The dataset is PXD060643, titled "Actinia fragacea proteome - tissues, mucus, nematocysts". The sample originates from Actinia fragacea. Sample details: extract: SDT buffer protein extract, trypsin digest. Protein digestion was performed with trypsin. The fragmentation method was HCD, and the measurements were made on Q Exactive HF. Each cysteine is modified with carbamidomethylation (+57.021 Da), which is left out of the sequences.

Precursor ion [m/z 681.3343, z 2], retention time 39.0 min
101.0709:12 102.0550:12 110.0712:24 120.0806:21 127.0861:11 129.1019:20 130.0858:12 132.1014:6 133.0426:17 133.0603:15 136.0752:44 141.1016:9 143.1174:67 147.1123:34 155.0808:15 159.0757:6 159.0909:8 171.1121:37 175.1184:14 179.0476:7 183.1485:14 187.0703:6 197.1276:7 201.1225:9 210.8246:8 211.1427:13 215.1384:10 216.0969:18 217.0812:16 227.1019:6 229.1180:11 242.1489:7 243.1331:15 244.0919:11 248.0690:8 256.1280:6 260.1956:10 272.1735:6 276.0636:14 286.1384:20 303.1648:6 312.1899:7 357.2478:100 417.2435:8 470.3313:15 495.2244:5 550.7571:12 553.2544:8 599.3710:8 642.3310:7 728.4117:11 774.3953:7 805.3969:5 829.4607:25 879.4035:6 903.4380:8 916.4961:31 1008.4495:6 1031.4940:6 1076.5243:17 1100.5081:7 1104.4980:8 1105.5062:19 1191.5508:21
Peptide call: GLDCSTEEIPIK
Estimated confidence: 0.99
Modifications: only the fixed ones
Molecular formula: C57H96N14O22S
Monoisotopic mass: 1360.6544 Da
Share of listed intensity explained: 57%
Bond coverage: 10 of 11
Protein: Eukaryotic translation initiation factor 2 subunit 1 (LOC116288915, A0A6P8HGD1)
Location: 213-224
Observed mass: 1360.654 Da
Assigned peaks:
102.0550	imm E
129.1019	y1-H2O
130.0858	y1-NH3
133.0426	imm C(cam)
143.1174	a2
147.1123	y1
171.1121	b2
183.1485	int IP-CO
201.1225	int LD-CO
211.1427	int IP
215.1384	int EI-CO
229.1180	int LD
243.1331	int EI
248.0690	int CS
260.1956	y2
276.0636	int DC
286.1384	b3
357.2478	y3
470.3313	y4
599.3710	y5
728.4117	y6
829.4607	y7
916.4961	y8
1076.5243	y9
1191.5508	y10